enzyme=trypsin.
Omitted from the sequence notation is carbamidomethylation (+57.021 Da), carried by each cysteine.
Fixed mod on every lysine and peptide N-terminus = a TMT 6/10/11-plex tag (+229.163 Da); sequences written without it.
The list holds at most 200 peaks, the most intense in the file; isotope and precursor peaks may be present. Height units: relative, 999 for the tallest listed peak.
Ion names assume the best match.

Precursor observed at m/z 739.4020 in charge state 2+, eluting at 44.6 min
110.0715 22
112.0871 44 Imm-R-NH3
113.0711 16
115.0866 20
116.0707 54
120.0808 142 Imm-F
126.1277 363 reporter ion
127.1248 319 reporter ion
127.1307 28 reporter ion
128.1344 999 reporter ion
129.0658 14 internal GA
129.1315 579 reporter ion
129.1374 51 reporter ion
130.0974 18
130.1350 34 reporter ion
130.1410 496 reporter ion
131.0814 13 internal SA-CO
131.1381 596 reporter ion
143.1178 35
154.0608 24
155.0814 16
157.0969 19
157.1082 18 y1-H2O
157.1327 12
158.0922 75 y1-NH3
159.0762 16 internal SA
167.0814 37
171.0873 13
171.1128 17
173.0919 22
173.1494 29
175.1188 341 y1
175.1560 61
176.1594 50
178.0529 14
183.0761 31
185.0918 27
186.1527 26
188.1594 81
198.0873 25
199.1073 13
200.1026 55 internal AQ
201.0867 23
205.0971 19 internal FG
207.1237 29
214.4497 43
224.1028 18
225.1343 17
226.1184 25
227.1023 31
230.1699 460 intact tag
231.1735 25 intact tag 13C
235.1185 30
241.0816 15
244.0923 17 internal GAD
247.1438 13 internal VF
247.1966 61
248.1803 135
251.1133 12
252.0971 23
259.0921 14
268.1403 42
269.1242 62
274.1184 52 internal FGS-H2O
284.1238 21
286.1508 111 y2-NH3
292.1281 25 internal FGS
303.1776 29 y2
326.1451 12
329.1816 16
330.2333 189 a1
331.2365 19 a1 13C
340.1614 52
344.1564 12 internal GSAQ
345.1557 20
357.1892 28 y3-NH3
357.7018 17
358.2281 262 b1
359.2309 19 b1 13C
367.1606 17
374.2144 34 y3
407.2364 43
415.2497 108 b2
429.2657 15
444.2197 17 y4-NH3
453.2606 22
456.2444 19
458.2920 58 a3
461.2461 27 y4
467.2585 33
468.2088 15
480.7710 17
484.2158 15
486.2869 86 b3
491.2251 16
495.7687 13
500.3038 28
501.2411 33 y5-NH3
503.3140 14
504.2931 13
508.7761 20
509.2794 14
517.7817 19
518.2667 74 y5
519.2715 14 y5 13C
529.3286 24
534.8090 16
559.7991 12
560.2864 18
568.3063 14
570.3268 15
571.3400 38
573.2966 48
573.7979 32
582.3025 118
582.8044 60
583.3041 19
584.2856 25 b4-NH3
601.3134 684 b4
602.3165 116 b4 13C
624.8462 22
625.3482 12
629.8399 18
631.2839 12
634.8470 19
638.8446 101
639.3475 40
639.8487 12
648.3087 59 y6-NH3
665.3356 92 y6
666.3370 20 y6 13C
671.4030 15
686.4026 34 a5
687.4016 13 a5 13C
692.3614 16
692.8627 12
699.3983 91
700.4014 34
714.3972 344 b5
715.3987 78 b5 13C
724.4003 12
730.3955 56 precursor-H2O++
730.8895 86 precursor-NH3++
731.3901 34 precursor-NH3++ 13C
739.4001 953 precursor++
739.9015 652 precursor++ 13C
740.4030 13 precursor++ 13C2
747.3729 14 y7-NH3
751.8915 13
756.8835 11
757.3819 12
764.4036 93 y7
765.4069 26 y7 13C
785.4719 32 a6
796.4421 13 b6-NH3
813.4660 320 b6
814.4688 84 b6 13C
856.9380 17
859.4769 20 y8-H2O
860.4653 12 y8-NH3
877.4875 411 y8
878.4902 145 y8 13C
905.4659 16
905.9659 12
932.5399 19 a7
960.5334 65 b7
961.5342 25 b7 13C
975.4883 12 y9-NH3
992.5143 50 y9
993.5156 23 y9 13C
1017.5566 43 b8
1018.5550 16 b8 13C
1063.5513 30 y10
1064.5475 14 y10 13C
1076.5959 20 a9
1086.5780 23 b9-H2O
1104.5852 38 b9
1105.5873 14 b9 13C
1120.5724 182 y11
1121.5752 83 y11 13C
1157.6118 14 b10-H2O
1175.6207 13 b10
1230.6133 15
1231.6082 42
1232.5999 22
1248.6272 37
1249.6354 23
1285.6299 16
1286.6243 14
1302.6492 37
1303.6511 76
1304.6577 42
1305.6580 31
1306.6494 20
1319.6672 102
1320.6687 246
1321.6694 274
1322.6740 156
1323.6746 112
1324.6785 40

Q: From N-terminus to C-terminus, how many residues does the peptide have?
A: 12 amino acid residues.

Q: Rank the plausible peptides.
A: QGADIVFGSAQR [almost certain, 99%]

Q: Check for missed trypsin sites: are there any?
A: There are none.